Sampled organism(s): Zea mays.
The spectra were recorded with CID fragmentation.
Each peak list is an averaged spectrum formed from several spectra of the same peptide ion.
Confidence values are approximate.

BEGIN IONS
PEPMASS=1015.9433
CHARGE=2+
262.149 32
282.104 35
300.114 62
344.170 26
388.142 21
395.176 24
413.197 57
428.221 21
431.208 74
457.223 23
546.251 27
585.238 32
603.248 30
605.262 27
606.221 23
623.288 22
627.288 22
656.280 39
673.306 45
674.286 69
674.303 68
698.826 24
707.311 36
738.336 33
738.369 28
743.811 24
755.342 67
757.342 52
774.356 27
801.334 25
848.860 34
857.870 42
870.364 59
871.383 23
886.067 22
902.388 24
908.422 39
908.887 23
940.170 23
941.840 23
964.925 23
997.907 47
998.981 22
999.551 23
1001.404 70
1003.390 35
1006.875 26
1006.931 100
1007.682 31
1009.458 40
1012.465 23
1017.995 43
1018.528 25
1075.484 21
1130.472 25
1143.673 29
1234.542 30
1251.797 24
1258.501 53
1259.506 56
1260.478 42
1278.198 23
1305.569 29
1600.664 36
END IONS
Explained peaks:
| m/z | ion |
|---|---|
| 262.15 | y(2) +SR |
| 707.31 | y(6) |
| 870.36 | y(7) +Y |
| 1001.40 | y(8) +M |
| 1258.50 | y(10) +EQ |
| 1600.66 | y(14) |
| 431.21 | b(4) |
| 546.25 | b(5) +N(+0.98) |
| 603.25 | b(6) +G |
| 674.30 | b(7) +A |
| 902.39 | b(9) +VE |
| 848.86 | y(15)-NH3(2+) |
| 300.11 | b(3)-H2O |
| 413.20 | b(4)-H2O |
| 585.24 | b(6)-H2O |
| 656.28 | b(7)-H2O |
| 755.34 | b(8)-H2O |
| 1012.47 | b(10)-H2O |
| 1006.93 | prec-H2O(2+) |
| 1259.51 | y(10) M+1 |
Best match: DTTLN(+0.98)GAVEQMYNEMASR
Estimated confidence: 95%
Modified residues: deamidation on N5
Molecular formula: C82H131N23O33S2
Theoretical neutral mass: 2029.8721 Da
Matched intensity: 43%